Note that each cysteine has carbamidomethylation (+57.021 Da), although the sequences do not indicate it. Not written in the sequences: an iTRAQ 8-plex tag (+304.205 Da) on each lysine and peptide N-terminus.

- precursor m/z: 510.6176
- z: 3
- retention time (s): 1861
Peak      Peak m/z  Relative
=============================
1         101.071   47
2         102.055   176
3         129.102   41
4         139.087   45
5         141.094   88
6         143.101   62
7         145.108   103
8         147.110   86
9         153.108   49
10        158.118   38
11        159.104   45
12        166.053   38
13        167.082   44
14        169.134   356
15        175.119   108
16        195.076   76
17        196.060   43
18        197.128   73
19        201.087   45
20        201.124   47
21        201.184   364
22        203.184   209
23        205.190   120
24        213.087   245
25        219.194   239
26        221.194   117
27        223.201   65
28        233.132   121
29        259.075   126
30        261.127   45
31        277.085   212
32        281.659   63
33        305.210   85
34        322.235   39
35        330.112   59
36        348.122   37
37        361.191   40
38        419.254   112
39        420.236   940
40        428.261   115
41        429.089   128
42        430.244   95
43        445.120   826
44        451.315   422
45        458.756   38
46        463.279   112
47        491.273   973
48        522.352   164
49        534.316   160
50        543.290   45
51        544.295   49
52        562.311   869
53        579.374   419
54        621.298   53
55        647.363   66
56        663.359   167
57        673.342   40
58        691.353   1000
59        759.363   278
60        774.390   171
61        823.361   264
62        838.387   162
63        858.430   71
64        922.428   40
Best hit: DAAEM(+15.99)LGAK
Match probability: 99%
Next best: none
Mods: oxidation on M5
Molecular formula: C51[13C]14H112N16[15N]2O21S
Monoisotopic mass: 1528.8381 Da
Precursor error: -4.6 ppm
Share of listed intensity explained: 57%
Bond coverage: 8 of 8
Protein match: Kinesin-like protein (Kif3b, A0ABK0LAF7)
Position in protein: 458-466
Measured neutral mass: 1528.831 Da
Residues whose order the peaks leave open: none
Ions assigned: 102.055 is immonium E | 201.087 is AE internal | 233.132 is M(+15.99)L-28 internal | 259.075 is EM(+15.99)-18 internal | 261.127 is M(+15.99)L internal | 277.085 is EM(+15.99) internal | 305.210 is intact tag | 330.112 is AEM(+15.99)-18 internal | 348.122 is AEM(+15.99) internal | 420.236 is b1 | 451.315 is y1 | 463.279 is a2 | 491.273 is b2 | 522.352 is y2 | 534.316 is a3 | 544.295 is b3-18 | 562.311 is b3 | 579.374 is y3 | 663.359 is a4 | 673.342 is b4-18 | 691.353 is b4 | 774.390 is b5-64 | 838.387 is b5

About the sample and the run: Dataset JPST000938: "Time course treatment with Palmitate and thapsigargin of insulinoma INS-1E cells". Sample organism: Rattus rattus. Protein cleavage by trypsin. Fragmentation was carried out by HCD, with LTQ Orbitrap Velos as the instrument.